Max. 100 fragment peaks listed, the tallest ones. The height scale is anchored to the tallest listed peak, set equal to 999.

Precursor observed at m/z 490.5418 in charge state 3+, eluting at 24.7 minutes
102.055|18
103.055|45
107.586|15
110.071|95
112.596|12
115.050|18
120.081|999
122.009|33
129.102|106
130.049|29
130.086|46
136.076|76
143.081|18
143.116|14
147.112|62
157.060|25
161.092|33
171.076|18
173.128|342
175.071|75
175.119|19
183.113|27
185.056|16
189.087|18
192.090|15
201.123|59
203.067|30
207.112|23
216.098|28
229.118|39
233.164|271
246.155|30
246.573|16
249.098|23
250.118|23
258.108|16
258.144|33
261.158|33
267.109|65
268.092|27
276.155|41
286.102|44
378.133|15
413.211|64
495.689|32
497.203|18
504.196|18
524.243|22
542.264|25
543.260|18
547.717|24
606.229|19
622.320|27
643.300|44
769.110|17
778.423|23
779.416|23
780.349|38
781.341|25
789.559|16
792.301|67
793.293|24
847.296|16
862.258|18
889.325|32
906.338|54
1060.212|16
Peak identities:
mz,ion
102.055,immonium E
110.071,immonium H
120.081,immonium F
129.102,y1-H2O
130.086,y1-NH3
147.112,y1
161.092,internal-ST-CO
171.076,internal-ST-H2O
175.071,internal-DS-CO
185.056,internal-DS-H2O
189.087,internal-ST
201.123,internal-LD-CO
203.067,internal-DS
207.112,y3++
216.098,internal-TN
229.118,internal-LD
233.164,a2
249.098,internal-EH-H2O
258.144,y2-H2O
261.158,b2
267.109,internal-EH
276.155,y2
413.211,y3
495.689,y8-NH3++
504.196,y8++
524.243,y4-H2O
542.264,y4
547.717,y9++
643.300,y5
792.301,y6
889.325,y7-NH3
906.338,y7
Assignment: FLDSTNC[Methylthio]TEHEK
Estimated probability: 0.99
Not ruled out: nothing close
Calculated mass: 1468.5963 Da
Mass error: +5.0 ppm
Protein match: Muscle LIM protein 1 (LOC103505787, A0A3Q0IQ10)
Position in protein: 44-55

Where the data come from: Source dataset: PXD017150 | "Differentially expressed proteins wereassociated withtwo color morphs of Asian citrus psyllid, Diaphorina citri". The analysed material came from Diaphorina citri. Protease used: trypsin. Data acquired on Q Exactive.